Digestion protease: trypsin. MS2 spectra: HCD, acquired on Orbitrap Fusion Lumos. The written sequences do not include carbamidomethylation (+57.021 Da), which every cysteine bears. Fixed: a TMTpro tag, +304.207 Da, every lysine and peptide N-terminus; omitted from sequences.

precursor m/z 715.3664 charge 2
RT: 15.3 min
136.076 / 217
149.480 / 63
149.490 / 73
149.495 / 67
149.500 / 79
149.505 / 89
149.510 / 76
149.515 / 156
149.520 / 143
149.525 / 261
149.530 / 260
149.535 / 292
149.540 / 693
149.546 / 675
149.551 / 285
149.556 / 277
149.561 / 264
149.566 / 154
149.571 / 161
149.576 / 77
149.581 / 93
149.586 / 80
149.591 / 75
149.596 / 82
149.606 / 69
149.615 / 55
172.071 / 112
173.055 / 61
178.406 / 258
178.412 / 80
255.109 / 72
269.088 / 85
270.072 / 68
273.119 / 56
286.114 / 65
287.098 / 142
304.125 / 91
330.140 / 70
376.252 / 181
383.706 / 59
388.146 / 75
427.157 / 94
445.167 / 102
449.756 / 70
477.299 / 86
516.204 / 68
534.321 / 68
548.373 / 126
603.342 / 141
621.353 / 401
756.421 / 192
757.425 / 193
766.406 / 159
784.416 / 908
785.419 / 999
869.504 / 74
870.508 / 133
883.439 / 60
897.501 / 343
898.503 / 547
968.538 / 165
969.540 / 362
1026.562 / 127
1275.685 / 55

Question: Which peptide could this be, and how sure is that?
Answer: ATGSYIAGTNGN
Reliability: high, 99%
Other possibilities: none

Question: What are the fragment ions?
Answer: b5 at 784.416; b4 at 621.353; b6 at 897.501; immonium Y at 136.076; a5 at 756.421; b1 at 376.252; b7 at 968.538; b5-H2O at 766.406; y3-NH3 at 287.098; b4-H2O at 603.342; y2-H2O at 172.071; y5-NH3 at 445.167; y3 at 304.125; b2 at 477.299; y4-NH3 at 388.146; a6 at 869.504; internal-GTN-H2O at 255.109; internal-GTNG at 330.140; y6-NH3 at 516.204; b3 at 534.321; y3-H2O at 286.114; y2-NH3 at 173.055; internal-GTN at 273.119